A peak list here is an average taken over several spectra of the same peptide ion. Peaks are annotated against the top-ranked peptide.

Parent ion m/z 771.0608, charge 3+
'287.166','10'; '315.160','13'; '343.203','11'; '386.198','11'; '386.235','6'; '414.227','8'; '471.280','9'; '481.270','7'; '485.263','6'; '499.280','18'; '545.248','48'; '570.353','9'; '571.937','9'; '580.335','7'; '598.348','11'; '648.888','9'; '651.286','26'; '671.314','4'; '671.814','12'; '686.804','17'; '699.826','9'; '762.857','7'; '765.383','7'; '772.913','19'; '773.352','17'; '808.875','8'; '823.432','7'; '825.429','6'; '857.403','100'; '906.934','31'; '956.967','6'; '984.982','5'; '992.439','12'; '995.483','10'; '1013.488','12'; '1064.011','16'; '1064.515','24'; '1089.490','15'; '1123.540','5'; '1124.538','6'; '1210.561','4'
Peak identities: 823.432 = y7, 995.483 = y9 +GD, 1123.540 = y11 +GA, 1210.561 = y12 +S, 699.826 = y14 2+ +ST, 773.352 = y15 2+ +F, 808.875 = y16 2+ +A, 857.403 = y17 2+ +P, 906.934 = y18 2+ +V, 1013.488 = y21 2+ +GGV, 1064.011 = y22 2+ +T, 499.280 = b6, 598.348 = b7 +V, 984.982 = b21 2+, 481.270 = b6-H2O, 580.335 = b7-H2O, 471.280 = a6, 570.353 = a7, 315.160 = internal TGGV, 1064.515 = y22 2+ 13C, 1124.538 = y11 13C
Match: AITGGVVPAFSTSGAGDETHLPAR
Conf.: 0.99
Molecular formula: C100H159N29O34
Bonds covered: 12 of 23
Residues whose order the peaks leave open: A1-I2, G4-V6, S11-T12, G14-A15, G16-D17, E18-L21, P22-R24

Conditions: Derived from Zea mays. The fragments were produced by CID.